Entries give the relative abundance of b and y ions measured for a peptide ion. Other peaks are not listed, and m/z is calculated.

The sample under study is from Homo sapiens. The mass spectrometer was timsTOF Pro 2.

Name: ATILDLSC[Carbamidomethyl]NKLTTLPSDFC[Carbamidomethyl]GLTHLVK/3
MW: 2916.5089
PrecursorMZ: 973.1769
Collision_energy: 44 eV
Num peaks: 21
359.27 816 y3
399.26 676 b4
496.32 169 y4
514.29 169 b5
537.79 872 y9^2+
558.79 746 b10^2+
597.37 999 y5
687.35 844 y12^2+
716.38 535 b13^2+
922.48 859 b17^2+
988.48 141 b9
1022.55 422 y18^2+
1074.58 141 y9
1102.56 577 y19^2+
1116.57 352 b10
1146.08 535 y20^2+
1229.66 802 b11
1276.64 422 y11
1330.70 169 b12
1373.69 155 y12
1544.84 141 b14

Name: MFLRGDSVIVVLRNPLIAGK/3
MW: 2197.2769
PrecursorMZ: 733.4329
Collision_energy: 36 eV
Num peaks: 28
275.17 362 y3
279.12 598 b2
388.26 87 y4
501.34 165 y5
540.85 338 y10^2+
548.30 181 b4
559.80 79 b10^2+
590.38 157 y11^2+
598.39 708 y6
605.32 79 b5
720.35 252 b6
739.97 181 y14^2+
743.93 260 b13^2+
797.49 173 y15^2+
800.95 87 b14^2+
807.38 354 b7
849.48 370 b15^2+
868.54 173 y8
906.02 448 b16^2+
906.45 299 b8
962.56 999 b17^2+
981.62 220 y9
998.08 370 b18^2+
1019.53 275 b9
1026.59 181 b19^2+
1118.60 417 b10
1179.76 464 y11
1217.67 322 b11

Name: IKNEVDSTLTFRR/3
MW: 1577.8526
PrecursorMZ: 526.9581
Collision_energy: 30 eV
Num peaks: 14
346.71 238 y5^2+
356.23 390 b3
440.75 999 y7^2+
478.29 304 y3
498.27 238 y8^2+
547.80 497 y9^2+
579.34 208 y4
584.34 147 b5
612.32 446 y10^2+
669.34 441 y11^2+
733.39 142 y12^2+
793.47 112 y6
887.45 183 b8
995.53 117 y8

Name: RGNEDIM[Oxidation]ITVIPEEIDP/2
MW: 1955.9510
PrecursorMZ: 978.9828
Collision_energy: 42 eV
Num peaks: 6
699.32 353 y6
812.40 705 y7
1046.49 617 b9
1145.56 705 b10
1258.65 294 b11
1613.78 999 b14

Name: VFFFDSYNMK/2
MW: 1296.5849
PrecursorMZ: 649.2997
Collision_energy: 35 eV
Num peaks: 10
247.14 505 b2
278.15 340 y2
392.20 856 y3
555.26 252 y4
642.29 823 y5
757.32 626 y6
904.39 999 y7
906.40 110 b7
1051.46 560 y8
1198.52 252 y9

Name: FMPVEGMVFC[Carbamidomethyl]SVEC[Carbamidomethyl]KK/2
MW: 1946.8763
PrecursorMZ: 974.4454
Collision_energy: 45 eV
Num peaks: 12
279.12 666 b2
435.24 615 y3
564.28 589 y4
604.28 282 b5
661.30 256 b6
663.35 666 y5
910.41 282 y7
1057.48 897 y8
1156.55 538 y9
1287.59 897 y10
1344.61 999 y11
1669.77 563 y14

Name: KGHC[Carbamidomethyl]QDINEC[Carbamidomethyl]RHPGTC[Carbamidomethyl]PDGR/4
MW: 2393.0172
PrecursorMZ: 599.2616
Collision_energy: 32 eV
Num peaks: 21
232.14 907 y2
323.18 500 b3
347.17 592 y3
363.65 657 b6^2+
420.20 276 b7^2+
444.22 880 y4
477.22 131 b8^2+
483.21 131 b4
576.77 131 y10^2+
604.25 933 y5
656.79 999 y11^2+
699.80 815 b11^2+
705.30 473 y6
721.31 500 y12^2+
726.30 381 b6
762.32 513 y7
768.33 131 b12^2+
778.33 539 y13^2+
892.38 723 y15^2+
956.41 197 y16^2+
1242.50 381 b10